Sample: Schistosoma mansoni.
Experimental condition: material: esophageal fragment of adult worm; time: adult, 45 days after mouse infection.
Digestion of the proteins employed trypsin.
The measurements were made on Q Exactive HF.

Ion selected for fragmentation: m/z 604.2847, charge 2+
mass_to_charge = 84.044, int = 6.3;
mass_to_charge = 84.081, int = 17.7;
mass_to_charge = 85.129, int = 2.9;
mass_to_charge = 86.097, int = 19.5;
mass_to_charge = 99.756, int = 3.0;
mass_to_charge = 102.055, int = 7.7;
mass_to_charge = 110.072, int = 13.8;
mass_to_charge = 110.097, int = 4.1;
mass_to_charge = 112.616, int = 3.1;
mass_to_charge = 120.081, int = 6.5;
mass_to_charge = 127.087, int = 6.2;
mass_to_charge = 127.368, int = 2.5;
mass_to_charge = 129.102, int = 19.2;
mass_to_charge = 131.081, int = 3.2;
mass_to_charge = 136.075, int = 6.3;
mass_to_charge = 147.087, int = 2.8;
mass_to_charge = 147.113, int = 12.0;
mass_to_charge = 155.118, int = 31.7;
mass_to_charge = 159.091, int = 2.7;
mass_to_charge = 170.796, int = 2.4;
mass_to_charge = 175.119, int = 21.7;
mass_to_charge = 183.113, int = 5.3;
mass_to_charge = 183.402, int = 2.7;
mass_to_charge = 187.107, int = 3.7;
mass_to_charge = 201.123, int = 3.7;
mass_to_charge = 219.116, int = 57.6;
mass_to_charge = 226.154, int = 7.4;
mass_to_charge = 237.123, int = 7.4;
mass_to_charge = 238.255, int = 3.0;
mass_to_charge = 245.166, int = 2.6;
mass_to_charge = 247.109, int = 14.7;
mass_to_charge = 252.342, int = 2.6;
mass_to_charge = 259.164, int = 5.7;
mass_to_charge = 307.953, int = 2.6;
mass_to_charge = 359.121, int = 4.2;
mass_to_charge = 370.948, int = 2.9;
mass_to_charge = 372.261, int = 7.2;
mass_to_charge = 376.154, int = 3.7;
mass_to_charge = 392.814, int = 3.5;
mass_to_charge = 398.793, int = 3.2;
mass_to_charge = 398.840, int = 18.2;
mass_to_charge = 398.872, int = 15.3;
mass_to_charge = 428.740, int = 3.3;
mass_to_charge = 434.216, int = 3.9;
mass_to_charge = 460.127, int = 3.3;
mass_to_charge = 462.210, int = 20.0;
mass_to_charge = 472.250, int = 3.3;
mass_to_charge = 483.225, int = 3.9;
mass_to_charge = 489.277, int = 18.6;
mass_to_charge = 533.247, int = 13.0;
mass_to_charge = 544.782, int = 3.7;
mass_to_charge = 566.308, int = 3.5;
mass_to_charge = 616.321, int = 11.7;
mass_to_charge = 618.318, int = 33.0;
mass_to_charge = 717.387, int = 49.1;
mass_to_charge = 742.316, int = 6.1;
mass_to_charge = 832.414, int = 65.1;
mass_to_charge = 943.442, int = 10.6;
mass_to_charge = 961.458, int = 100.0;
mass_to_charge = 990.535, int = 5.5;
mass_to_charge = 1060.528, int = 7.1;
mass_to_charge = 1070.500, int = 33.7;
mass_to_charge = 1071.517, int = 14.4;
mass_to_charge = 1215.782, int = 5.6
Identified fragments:
175.119 → y1 +R
489.277 → y4 +NSI
618.318 → y5 +E
717.387 → y6 +V
832.414 → y7 +D
961.458 → y8 +E
1060.528 → y9 +V
247.109 → b2 +M(ox)V
376.154 → b3 +E
472.250 → y4-NH3
943.442 → y8-H2O
183.113 → b2-CH4SO
219.116 → a2
201.123 → int SI
84.044 → imm E-H2O
86.097 → imm L/I
102.055 → imm E
Likeliest peptide: M(ox)VEDVENSIR
Probability: 99%
Next best: none found
Modifications: oxidation on M1; Formula: C48H82N14O20S; Calculated mass: 1206.5551 Da; Mass error: -0.2 ppm; Cleavages seen: 7 of 9; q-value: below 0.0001; Taxon: Schistosoma mansoni; Measured neutral mass: 1206.555 Da; Order not shown by the fragments: N7-I9